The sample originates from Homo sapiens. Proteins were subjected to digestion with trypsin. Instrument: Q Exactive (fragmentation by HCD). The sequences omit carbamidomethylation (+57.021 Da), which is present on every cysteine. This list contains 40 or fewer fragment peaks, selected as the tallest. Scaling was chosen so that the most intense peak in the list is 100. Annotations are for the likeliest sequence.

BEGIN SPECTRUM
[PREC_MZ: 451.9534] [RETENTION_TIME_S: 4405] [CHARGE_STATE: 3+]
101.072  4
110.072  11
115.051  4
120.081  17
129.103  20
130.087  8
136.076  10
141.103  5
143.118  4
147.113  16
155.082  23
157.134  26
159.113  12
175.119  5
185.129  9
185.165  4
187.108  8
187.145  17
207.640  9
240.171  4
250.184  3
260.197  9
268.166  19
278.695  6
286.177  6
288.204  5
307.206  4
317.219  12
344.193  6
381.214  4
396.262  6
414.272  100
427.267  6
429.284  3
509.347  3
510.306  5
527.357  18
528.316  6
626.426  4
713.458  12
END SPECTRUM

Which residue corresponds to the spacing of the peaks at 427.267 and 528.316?
The gap is 101.049, which matches threonine (T), residue mass 101.048.

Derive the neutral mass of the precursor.
1352.838 Da, i.e. (m/z − 1.00728) × 3.

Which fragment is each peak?
  147.113 y1
  260.197 y2
  317.219 y3
  159.113 y3^2
  414.272 y4
  207.640 y4^2
  527.357 y5
  626.426 y6
  713.458 y7
  185.129 b2
  427.267 b3
  528.316 b4
  129.103 y1-H2O
  130.087 y1-NH3
  396.262 y4-H2O
  510.306 b4-H2O
  157.134 a2
  155.082 int. PG
  187.108 int. SV
  268.166 int. IPG
  344.193 int. K[GG]T

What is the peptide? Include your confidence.
ALK[GG]TISVIPGLK, firm, 99%

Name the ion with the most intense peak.
It is y4 at m/z 414.272: the last 4 residues (PGLK), charge 1+.

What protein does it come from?
Sodium channel protein type 3 subunit alpha (SCN3A, Q9NY46), residues 223 to 234; number of other genes with the same peptide: 4.

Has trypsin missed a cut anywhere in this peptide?
No site was missed.